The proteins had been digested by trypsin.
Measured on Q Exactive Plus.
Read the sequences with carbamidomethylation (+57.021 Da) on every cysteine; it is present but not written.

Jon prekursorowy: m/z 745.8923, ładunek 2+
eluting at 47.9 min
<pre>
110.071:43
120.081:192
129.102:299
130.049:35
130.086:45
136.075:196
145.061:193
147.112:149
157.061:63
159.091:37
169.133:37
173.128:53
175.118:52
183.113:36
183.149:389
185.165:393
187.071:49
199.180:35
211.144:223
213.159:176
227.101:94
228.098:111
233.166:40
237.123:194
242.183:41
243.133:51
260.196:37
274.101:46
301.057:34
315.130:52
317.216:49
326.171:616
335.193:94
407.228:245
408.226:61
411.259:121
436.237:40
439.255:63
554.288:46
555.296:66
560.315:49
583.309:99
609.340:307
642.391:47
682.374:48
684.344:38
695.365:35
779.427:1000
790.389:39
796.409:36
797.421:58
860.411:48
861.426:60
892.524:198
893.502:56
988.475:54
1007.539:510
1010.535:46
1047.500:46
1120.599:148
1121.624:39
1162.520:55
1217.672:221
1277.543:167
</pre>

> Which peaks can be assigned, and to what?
{"imm(F)": 120.081, "y1-H2O": 129.102, "y1-NH3": 130.086, "b2": 145.061, "y1": 147.112, "b3": 274.101, "internal PLD": 326.171, "y3": 335.193, "y4": 436.237, "internal PLDL": 439.255, "y5": 583.309, "y11 2+": 609.340, "y6": 682.374, "y7": 779.427, "y9": 1007.539, "y11": 1217.672}

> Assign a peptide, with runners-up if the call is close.
SGEPLDLPVFTSTK (confidence 99%)

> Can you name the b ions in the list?
b2 and b3.

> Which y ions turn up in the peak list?
y1, y3, y4, y5, y6, y7, y9 and y11.

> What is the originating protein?
pyruvate kinase (TGGT1_299070, S7UMH6), residues 337 to 350.